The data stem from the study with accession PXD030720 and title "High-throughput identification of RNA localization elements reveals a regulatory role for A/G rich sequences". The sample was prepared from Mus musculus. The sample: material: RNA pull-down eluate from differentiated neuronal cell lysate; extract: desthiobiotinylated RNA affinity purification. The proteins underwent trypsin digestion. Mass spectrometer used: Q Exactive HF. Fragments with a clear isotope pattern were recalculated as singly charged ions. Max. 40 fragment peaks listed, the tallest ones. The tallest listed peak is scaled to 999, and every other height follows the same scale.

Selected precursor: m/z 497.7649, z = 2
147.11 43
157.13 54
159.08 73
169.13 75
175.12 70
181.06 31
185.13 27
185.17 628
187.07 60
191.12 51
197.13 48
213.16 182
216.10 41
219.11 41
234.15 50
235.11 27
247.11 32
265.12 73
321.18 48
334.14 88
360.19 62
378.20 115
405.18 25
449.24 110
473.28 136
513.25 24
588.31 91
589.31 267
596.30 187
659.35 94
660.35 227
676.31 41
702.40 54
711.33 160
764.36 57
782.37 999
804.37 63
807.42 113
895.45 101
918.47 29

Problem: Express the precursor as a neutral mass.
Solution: 993.515 Da [(m/z − 1.00728) × 2].

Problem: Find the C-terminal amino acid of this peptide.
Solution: Lysine [K].

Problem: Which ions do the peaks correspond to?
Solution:
147.11 y1
157.13 IA-CO internal
159.08 AD-CO internal
185.13 IA internal
185.17 a2
187.07 AD internal
191.12 FA-CO internal
213.16 b2
216.10 AGS internal
219.11 FA internal
234.15 y2
321.18 y3
334.14 ADF internal
360.19 y4-H2O
378.20 y4
405.18 ADFA internal
449.24 y5
596.30 y6
711.33 y7
764.36 y8-H2O
782.37 y8
895.45 y9

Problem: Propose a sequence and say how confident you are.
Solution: VIADFAGSSK
How sure: 99%

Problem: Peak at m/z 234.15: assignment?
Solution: The signal at m/z 234.15 is annotated y2: the last 2 residues (SK), charge 1+.

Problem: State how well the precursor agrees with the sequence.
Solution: The computed m/z is 497.7638; the error is therefore +2.1 ppm.

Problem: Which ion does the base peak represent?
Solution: The peak at m/z 782.37 is the ion y8, which here means the last 8 residues (ADFAGSSK), charge 1+.